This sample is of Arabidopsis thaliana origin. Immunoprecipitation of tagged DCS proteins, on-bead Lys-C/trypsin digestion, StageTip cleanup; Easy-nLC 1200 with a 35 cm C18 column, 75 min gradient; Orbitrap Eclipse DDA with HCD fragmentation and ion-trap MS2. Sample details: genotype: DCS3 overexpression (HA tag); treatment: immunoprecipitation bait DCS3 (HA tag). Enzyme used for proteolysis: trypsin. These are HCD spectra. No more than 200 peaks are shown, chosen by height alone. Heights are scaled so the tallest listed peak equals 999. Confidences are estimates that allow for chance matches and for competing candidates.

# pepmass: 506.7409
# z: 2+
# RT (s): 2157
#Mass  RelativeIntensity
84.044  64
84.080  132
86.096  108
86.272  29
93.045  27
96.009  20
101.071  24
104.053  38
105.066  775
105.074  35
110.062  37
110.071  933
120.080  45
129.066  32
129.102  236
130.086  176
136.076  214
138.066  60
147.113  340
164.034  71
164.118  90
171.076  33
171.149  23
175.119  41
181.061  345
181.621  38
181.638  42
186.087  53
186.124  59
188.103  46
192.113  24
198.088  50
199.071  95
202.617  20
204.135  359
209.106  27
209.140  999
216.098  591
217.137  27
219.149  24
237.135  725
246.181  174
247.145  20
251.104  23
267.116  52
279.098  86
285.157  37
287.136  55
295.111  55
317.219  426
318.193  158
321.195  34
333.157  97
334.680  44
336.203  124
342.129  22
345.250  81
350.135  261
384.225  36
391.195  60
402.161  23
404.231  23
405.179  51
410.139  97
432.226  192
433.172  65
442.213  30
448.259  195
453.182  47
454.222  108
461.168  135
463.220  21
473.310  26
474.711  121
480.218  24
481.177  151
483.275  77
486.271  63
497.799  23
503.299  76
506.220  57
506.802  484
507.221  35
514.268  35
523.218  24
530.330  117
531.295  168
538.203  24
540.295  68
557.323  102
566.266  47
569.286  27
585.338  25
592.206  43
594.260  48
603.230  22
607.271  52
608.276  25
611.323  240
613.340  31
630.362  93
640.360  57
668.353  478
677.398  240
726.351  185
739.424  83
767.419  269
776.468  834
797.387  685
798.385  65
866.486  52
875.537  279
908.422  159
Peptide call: SQADYMLGK (confident)
Modifications: none | Order taken from the database: S1-Q2
Explained peaks:
| m/z | ion |
|---|---|
| 84.04 | imm. Q-17 |
| 84.08 | imm. K-17 |
| 86.10 | imm. L/I |
| 101.07 | imm. Q |
| 104.05 | imm. M |
| 129.10 | y1-18 |
| 130.09 | y1-17 |
| 136.08 | imm. Y |
| 147.11 | y1 |
| 186.12 | y2-18 |
| 188.10 | a2 |
| 198.09 | b2-18 |
| 199.07 | b2-17 |
| 204.14 | y2 |
| 216.10 | b2 |
| 287.14 | b3 |
| 317.22 | y3 |
| 350.14 | int(ADY) |
| 402.16 | b4 |
| 410.14 | int(DYM) |
| 448.26 | y4 |
| 454.22 | y8-18(2+) |
| 481.18 | int(ADYM) |
| 611.32 | y5 |
| 726.35 | y6 |
| 797.39 | y7 |
| 798.39 | y7 M+1 |
| 908.42 | y8-17 |
Probable co-eluting peptide: HVVFGQVVK, 2+, precursor 506.80. Ions: b2 237.14, y2 246.18, b3 336.20, y3 345.25, y4 473.31, b4 483.28, y5 530.33, b5 540.30, b6 668.35, y6 677.40, b7 767.42, y7 776.47, b8 866.49, y8 875.54